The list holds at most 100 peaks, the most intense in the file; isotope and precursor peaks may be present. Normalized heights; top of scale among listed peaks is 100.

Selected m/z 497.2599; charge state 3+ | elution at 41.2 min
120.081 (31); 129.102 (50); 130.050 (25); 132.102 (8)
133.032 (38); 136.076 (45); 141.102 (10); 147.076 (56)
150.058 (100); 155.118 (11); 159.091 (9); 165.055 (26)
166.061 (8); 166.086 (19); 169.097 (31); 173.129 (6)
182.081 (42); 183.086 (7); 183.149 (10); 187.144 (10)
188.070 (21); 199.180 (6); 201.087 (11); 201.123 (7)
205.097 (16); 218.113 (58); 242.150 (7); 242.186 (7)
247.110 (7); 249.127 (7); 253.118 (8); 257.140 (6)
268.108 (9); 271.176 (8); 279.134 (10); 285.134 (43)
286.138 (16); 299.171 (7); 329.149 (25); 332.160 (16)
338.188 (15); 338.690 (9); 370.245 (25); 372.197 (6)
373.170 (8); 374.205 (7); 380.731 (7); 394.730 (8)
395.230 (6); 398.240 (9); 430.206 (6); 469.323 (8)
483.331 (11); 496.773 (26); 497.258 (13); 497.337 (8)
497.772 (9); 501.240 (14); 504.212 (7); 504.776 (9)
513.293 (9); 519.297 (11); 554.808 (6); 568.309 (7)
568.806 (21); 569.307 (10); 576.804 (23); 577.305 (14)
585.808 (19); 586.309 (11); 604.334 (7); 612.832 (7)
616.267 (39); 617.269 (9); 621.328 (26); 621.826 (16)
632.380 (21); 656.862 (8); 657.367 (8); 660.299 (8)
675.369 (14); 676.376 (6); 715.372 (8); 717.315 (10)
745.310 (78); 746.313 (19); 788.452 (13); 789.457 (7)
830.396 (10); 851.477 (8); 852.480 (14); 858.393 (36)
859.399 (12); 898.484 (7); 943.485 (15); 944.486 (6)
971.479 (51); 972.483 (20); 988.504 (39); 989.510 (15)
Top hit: RNTEDEILKAAVM
Probability: 99%
Alternatives: none in contention
Molecular formula: C62H108N18O22S
Calculated mass: 1488.7606 Da
Source protein: Cell division cycle 5-like protein (CDC5L, Q99459)
Organism: Homo sapiens
Neutral mass: 1488.758 Da
Residues whose order the peaks leave open: R1-T3, K9-A10
Marked peaks: 150.06 [y1], 745.31 [b6], 971.48 [b8], 616.27 [b5], 858.39 [b7], 621.33 [b11^2+], 370.25 [KAAV internal], 576.80 [b10-H2O^2+], 632.38 [y6], 972.48 [b8 13C], 746.31 [b6 13C], 585.81 [b10^2+], 621.83 [b11^2+ 13C], 943.49 [a8], 501.24 [b4], 577.31 [b10-H2O^2+ 13C], 497.26 [prec^3+], 859.40 [b7 13C], 586.31 [b10^2+ 13C], 519.30 [y5], 830.40 [a7], 717.32 [a6], 617.27 [b5 13C], 271.18 [KAA internal], 242.15 [AAV internal], 249.13 [y2], 372.20 [b3], 944.49 [a8 13C]

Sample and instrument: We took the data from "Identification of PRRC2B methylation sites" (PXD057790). Material from Homo sapiens was analysed. The sample: strain: HEK 293T; extract: chymotrypsin digest. Enzyme used for proteolysis: chymotrypsin. Run on Q Exactive, fragmented with HCD.